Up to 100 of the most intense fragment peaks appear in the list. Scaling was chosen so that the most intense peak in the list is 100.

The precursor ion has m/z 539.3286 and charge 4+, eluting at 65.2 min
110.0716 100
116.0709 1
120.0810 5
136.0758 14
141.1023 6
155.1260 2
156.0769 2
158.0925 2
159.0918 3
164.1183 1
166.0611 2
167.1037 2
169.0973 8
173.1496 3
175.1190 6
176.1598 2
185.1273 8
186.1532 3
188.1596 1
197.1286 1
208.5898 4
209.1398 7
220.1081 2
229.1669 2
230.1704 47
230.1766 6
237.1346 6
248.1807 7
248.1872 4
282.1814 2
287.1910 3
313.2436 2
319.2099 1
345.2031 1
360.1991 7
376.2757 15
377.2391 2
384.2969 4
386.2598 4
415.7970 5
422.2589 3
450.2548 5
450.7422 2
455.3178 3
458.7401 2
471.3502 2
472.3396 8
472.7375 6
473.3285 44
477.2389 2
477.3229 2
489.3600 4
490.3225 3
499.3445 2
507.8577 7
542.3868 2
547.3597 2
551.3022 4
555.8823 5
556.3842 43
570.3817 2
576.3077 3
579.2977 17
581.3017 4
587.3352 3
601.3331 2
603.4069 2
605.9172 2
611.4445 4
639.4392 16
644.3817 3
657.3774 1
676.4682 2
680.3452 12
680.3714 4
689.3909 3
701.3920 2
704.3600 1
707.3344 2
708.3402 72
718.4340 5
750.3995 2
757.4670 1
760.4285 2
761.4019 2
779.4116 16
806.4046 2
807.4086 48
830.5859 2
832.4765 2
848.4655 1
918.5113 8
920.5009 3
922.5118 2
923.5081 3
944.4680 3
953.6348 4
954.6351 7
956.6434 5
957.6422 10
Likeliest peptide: [+229.1629]-GYEEVHVPALK[+229.1629]PK[+229.1629] [0.99]
PTMs: a TMT 6/10/11-plex tag on the N-terminus, a TMT 6/10/11-plex tag on K11 and a TMT 6/10/11-plex tag on K13
Chemical formula: C92[13C]12H167N20[15N]3O25
Precursor error: +1.7 ppm
Explained intensity: 73%
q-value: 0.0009
Taxon: Homo sapiens
Neutral mass: 2153.285 Da
Order taken from the database: none
Annotated peaks: 110.0716 (imm. H); 136.0758 (imm. Y); 141.1023 (int PA-CO); 169.0973 (int PA); 185.1273 (int AL); 197.1286 (int VP); 209.1398 (int VH-CO); 230.1704 (tag ion); 237.1346 (int VH); 282.1814 (int PAL); 287.1910 (b1); 376.2757 (y1); 415.7970 (y3^2); 422.2589 (a2); 450.2548 (b2); 455.3178 (y2-H2O); 471.3502 (int LK[+229.1629]); 472.3396 (y4^2); 472.7375 (b6^2); 473.3285 (y2); 499.3445 (y5-NH3^2); 507.8577 (y5^2); 542.3868 (int ALK[+229.1629]); 551.3022 (a3); 556.3842 (y6^2); 579.2977 (b3); 605.9172 (y7^2); 639.4392 (int PALK[+229.1629]); 680.3452 (a4); 708.3402 (b4); 779.4116 (a5); 807.4086 (b5); 830.5859 (y3); 832.4765 (b11-H2O^2); 944.4680 (b6)

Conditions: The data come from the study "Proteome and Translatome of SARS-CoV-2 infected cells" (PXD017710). Derived from Homo sapiens. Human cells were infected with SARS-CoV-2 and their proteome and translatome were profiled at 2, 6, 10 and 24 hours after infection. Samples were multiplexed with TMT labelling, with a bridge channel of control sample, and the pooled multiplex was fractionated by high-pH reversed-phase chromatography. Conditions of this sample: run type: fraction series; material: cells; fraction: 6. Proteins were proteolysed with trypsin. Mass spectrometer Q Exactive HF, fragmentation HCD.